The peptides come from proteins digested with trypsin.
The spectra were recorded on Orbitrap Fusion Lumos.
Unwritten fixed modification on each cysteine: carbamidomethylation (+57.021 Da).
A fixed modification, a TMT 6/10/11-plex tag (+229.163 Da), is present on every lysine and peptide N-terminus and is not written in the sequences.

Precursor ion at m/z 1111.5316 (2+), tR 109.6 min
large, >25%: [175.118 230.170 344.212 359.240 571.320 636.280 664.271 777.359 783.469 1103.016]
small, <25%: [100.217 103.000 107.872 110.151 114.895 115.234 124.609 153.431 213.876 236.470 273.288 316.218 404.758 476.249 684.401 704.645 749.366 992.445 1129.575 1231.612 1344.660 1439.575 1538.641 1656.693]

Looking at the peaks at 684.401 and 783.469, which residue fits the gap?
Observed 99.068, residue mass 99.068, matched to valine (V).

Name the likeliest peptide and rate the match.
NCCLTNTGCEVLPDALR, 99%

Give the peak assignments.
m/z 175.118: y1
m/z 230.170: tag ion
m/z 316.218: a1
m/z 344.212: b1
m/z 359.240: y3
m/z 476.249: a2
m/z 571.320: y5
m/z 636.280: a3
m/z 664.271: b3
m/z 684.401: y6
m/z 749.366: a4
m/z 777.359: b4
m/z 783.469: y7
m/z 992.445: b6
m/z 1103.016: prec-NH3²⁺
m/z 1129.575: y10
m/z 1344.660: y12
m/z 1439.575: b10
m/z 1538.641: b11